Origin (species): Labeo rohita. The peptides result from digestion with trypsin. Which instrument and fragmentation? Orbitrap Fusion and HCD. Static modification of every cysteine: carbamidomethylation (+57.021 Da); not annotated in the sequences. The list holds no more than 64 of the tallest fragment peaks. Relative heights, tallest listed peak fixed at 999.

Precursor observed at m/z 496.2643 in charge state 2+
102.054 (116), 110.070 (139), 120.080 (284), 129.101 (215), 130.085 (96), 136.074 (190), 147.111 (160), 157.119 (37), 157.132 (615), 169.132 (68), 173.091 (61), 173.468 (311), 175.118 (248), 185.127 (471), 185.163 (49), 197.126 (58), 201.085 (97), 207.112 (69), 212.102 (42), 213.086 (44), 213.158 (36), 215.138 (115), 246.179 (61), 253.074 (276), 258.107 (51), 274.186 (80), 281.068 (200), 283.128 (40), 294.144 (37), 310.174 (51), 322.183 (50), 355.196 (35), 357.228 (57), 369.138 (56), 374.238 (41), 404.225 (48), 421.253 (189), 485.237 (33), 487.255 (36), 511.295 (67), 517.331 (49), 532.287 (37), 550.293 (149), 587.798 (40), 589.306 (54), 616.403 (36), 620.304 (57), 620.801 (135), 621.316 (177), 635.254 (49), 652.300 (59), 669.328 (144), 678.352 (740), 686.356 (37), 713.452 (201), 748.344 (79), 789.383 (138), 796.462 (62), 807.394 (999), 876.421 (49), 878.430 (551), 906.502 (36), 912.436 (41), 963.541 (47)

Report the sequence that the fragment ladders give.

The precursor ion at m/z 496.2643 carries charge 2+, so its neutral mass is 990.514 Da.

y-ion ladder, read starting at the C-terminus, from H2O plus a proton (19.018):
y1 175.118: +156.100 = R
y2 274.186: +99.068 = V
y3 421.253: +147.067 = F
y4 550.293: +129.040 = E
y ion 678.352: +128.059 = a gap that could be Q, or A + G
y ion 807.394: +129.042 = E
y ion 878.430: +71.036 = A
From: last y ion; to: whole peptide (MH+); difference: 113.09 = L/I

From these steps alone: LAE<gap 128.059>EFVR. L = Leu or Ile.

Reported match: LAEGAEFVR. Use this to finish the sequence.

GA weighs 128.059, for the gap of 128.059.
The whole peptide comes to 990.513 Da, against 990.514 measured.

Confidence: 99%
Ions assigned: 175.118 -> y_1, 274.186 -> y_2, 421.253 -> y_3, 550.293 -> y_4, 678.352 -> y_6, 807.394 -> y_7, 878.430 -> y_8, 185.127 -> b_2, 404.225 -> y_3-NH3, 532.287 -> y_4-H2O, 789.383 -> y_7-H2O, 157.132 -> a_2, 487.255 -> p-H2O++, 173.091 -> int AE-CO, 201.085 -> int AE, 258.107 -> int AEG, 102.054 -> imm. E, 120.080 -> imm. F